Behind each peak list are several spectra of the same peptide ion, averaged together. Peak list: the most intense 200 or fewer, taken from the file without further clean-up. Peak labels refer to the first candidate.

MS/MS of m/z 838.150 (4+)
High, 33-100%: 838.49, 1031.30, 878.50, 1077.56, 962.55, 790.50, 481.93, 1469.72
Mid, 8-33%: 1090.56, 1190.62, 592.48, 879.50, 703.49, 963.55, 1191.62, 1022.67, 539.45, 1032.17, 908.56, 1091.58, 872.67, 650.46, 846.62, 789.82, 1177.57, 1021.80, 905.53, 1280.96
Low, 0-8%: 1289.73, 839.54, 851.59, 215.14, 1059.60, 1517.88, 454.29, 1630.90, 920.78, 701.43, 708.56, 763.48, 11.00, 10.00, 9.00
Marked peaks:
| m/z | ion |
|---|---|
| 481.93 | y8^2 |
| 539.45 | y9^2 |
| 650.46 | b5 |
| 703.49 | y5 |
| 790.50 | y6 |
| 851.59 | b14-18^2 |
| 872.67 | y15^2 |
| 878.50 | b7 |
| 879.50 | b7 isotope |
| 905.53 | y7 |
| 962.55 | y8 |
| 963.55 | y8 isotope |
| 1031.30 | b17^2 |
| 1059.60 | y9-18 |
| 1077.56 | y9 |
| 1090.56 | b9 |
| 1091.58 | b9 isotope |
| 1177.57 | b10 |
| 1190.62 | y10 |
| 1191.62 | y10 isotope |
| 1280.96 | b22^2 |
| 1289.73 | y11 |
| 1469.72 | b12 |
| 1517.88 | y13 |
| 1630.90 | y14 |
What it could be: {"DRYNTEVPDSYEHLLLDVLDGDSHLFMR": 0.99}
Modifications: none
Theoretical neutral mass: 3348.5721 Da
Bond coverage: 15 of 27

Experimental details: Organism of origin: Zea mays. The fragmentation method was HCD. Fragments were measured at unit resolution, so match them within 0.5 m/z.